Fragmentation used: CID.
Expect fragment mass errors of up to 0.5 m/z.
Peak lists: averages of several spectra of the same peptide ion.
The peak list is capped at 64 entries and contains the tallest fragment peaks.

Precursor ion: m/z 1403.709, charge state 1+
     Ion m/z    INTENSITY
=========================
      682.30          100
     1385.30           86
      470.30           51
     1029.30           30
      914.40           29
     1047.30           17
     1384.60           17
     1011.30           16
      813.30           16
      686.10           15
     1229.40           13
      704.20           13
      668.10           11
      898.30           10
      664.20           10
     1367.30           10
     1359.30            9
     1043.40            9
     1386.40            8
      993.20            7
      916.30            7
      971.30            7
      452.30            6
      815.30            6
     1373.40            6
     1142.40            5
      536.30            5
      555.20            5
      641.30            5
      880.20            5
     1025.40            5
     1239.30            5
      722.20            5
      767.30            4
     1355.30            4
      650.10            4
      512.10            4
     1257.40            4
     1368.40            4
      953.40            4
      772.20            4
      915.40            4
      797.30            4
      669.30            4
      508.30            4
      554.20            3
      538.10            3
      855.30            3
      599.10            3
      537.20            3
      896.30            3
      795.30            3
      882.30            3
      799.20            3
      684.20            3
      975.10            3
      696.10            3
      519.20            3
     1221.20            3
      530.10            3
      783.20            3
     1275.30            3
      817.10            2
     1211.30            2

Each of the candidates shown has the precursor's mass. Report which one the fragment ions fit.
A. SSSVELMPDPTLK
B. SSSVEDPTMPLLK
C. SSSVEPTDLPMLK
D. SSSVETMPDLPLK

D, i.e. SSSVETMPDLPLK. Matching b and y ions: 5 for A, 7 for B, 7 for C and 10 for D.

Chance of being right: 0.99
Interpreted peaks: 682.30 (y6); 470.30 (y4); 1029.30 (b10-H2O); 914.40 (y8); 1047.30 (b10); 813.30 (y7); 1229.40 (a12 or y11); 704.20 (b7-H2O); 664.20 (y6-H2O); 1043.40 (y9); 915.40 (y8 isotope)